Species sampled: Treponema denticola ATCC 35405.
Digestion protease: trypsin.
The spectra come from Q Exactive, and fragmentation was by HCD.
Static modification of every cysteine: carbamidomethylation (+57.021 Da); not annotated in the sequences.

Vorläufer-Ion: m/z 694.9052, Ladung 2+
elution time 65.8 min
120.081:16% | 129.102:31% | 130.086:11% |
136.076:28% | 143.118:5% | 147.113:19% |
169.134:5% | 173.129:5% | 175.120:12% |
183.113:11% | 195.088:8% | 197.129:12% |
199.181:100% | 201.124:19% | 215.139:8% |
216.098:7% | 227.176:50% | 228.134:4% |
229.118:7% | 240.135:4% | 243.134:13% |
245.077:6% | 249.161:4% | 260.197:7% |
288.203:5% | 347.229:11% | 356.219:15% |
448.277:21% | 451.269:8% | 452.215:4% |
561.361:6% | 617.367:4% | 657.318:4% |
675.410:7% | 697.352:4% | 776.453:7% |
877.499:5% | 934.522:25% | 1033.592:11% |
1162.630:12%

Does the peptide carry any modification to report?
No.

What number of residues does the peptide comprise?
The peptide is 13 residues long.

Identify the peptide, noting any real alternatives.
LIEVGTTNITSLK
Posterior probability: 0.99

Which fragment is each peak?
y_1 147.113 | y_2 260.197 | y_3 347.229 | y_4 448.277 | y_5 561.361 | y_6 675.410 | y_7 776.453 | y_8 877.499 | y_9 934.522 | y_10 1033.592 | y_11 1162.630 | b_2 227.176 | b_3 356.219 | y_1-H2O 129.102 | y_1-NH3 130.086 | a_2 199.181 | internal SL-CO 173.129 | internal SL-H2O 183.113 | internal IT-H2O 197.129 | internal SL 201.124 | internal IT 215.139 | internal TN 216.098 | internal NI 228.134 | internal EV 229.118 | internal IE 243.134

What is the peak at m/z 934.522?
Peak at m/z 934.522, assigned y_9: the last 9 residues (GTTNITSLK), charge 1+.

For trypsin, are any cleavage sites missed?
No, none.

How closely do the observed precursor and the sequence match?
The theoretical value, m/z 694.9034, yields a relative error of +2.6 ppm.